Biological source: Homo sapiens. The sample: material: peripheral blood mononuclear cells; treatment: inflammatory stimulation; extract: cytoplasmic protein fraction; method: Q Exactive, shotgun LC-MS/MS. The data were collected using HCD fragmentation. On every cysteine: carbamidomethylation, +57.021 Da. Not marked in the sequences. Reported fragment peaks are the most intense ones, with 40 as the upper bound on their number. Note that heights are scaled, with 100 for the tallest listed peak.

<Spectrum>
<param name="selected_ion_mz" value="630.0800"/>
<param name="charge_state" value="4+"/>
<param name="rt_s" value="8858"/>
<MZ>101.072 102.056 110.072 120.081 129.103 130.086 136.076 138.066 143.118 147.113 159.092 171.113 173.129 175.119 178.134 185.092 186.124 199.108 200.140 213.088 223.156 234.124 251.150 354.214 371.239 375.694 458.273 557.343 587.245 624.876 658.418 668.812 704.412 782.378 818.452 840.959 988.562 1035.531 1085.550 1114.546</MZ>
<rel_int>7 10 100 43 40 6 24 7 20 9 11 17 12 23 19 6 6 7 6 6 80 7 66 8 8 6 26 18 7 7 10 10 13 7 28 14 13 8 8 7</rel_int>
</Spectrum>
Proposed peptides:
1. HLPTSWDWRNVHGINFVSPVR, 0.99
Modified residues: none
Molecular formula: C116H169N35O29
Calculated mass: 2516.2825 Da
Mass error: +3.3 ppm
Backbone bonds with an ion: 10 of 20
Protein match: Dipeptidyl peptidase 1 (CTSC, P53634)
Position in protein: 230-250
Organism: Homo sapiens
Precursor neutral mass: 2516.291 Da
Order not shown by the fragments: H1-L2, T4-D7, W8-H12, G13-I14, P19-V20
Marked peaks: 175.119 (y1 +R) | 371.239 (y3 +PV) | 186.124 (y3²⁺) | 458.273 (y4 +S) | 557.343 (y5 +V) | 704.412 (y6 +F) | 818.452 (y7 +N) | 988.562 (y9 +GI) | 840.959 (y14²⁺) | 1085.550 (y18²⁺) | 251.150 (b2 +HL) | 354.214 (y3-NH3) | 223.156 (a2) | 143.118 (internal GI-CO) | 171.113 (internal GI) | 185.092 (internal SP) | 199.108 (internal PT) | 587.245 (internal PTSWD) | 110.072 (Imm-H) | 120.081 (Imm-F) | 159.092 (Imm-W)